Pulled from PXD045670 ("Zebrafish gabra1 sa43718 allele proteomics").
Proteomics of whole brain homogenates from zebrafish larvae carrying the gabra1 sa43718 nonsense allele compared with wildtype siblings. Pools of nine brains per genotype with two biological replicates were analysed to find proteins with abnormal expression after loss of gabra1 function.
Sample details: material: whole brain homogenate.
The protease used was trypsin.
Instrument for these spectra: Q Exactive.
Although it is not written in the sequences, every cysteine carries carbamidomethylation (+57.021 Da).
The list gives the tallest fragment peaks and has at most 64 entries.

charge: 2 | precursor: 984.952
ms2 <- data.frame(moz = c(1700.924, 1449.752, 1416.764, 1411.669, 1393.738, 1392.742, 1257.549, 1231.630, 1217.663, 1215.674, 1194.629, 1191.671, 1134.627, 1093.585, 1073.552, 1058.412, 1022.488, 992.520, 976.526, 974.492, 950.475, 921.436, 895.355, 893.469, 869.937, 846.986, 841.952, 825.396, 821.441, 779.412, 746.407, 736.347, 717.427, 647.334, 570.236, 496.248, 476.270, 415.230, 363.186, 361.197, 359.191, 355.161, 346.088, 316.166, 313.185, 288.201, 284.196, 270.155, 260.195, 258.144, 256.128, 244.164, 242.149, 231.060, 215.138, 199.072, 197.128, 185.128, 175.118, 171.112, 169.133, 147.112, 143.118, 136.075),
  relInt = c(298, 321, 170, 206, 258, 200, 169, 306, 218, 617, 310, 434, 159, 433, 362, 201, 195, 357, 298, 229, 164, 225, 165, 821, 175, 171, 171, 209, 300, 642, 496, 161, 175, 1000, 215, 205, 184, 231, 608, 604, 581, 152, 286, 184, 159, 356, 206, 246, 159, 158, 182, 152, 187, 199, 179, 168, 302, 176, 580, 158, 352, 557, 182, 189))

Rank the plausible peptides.
DDDSSGPTTTVFVGNISEK
Confidence in the match: firm, 99%

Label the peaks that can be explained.
147.112,y1
231.060,b2
256.128,internal-GPT
258.144,y2-H2O
346.088,b3
363.186,y3
476.270,y4
647.334,y6
746.407,y7
893.469,y8
1093.585,y10
1194.629,y11
1392.742,y13
1393.738,y13+i
1449.752,y14

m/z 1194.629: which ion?
At m/z 1194.629 the ion is y11, which denotes the last 11 residues (TTVFVGNISEK), charge 1+.